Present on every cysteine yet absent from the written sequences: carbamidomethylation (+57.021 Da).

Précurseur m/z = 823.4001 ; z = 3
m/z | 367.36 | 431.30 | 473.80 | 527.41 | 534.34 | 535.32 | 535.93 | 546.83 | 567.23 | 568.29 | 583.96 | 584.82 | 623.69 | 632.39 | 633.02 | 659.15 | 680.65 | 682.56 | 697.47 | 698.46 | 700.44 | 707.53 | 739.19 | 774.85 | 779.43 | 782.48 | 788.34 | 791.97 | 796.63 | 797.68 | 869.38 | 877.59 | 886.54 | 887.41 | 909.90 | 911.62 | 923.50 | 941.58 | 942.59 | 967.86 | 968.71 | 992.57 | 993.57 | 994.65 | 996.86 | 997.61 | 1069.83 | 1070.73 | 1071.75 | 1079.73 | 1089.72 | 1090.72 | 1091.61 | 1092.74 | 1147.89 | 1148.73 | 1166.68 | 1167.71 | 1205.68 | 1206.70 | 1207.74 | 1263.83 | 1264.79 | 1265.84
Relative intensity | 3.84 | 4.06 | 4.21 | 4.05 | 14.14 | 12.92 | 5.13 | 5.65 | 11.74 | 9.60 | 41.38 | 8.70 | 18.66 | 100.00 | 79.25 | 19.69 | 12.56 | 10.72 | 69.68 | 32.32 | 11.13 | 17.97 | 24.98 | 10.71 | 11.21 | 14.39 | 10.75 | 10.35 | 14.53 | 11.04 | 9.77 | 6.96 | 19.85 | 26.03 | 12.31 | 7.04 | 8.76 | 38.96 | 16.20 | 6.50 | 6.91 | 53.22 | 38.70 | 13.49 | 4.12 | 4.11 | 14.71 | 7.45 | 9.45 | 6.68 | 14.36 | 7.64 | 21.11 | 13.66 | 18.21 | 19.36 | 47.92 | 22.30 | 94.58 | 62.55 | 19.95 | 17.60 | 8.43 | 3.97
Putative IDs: {"FFEARPEDVNPPKEDYGSSKR": 0.99}
Modified residues: none
Chemical formula: C109H162N30O36
Monoisotopic mass: 2467.1768 Da
Precursor mass error: +0.7 ppm
Cleavages seen: 13 of 20
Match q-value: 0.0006
Source protein: SH3 and PX domain-containing protein 2A (SH3PXD2A, Q5TCZ1)
Protein's organism: Homo sapiens
Measured neutral mass: 2467.178 Da
Stretches of unproven order: F1-E3, A4-R5, P6-E7, E14-D15, S18-K20
Peak assignments:
ion	m/z
y11(2+)	632.39
b10	1205.68
y6	697.47
b10 iso1	1206.70
b8	992.57
y10	1166.68
y10(2+)	583.96
y8	941.58
b8 iso1	993.57
y6 iso1	698.46
y13(2+)	739.19
y10 iso1	1167.71
b9	1091.61
b15(2+)	886.54
b20(2+)	1147.89
y11	1263.83
y8 iso1	942.59
y14(2+)	796.63
y5	534.34
b9 iso1	1092.74
y16(2+)	909.90
b12(2+)	700.44
y18(3+)	682.56
y8-H2O	923.50
y11 iso1	1264.79
b7	877.59
b17(2+)	996.86

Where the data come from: Source species: Homo sapiens. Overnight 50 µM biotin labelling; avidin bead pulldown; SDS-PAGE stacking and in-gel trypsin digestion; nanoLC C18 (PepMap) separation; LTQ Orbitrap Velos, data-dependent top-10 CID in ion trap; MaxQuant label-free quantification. Sample conditions: strain: MDA-MB-231; material: cells; extract: avidin pulldown of biotinylated proteins. Cleaved with trypsin. Recorded on LTQ Orbitrap Velos. The fragment scans are low resolution (about ±0.5 m/z).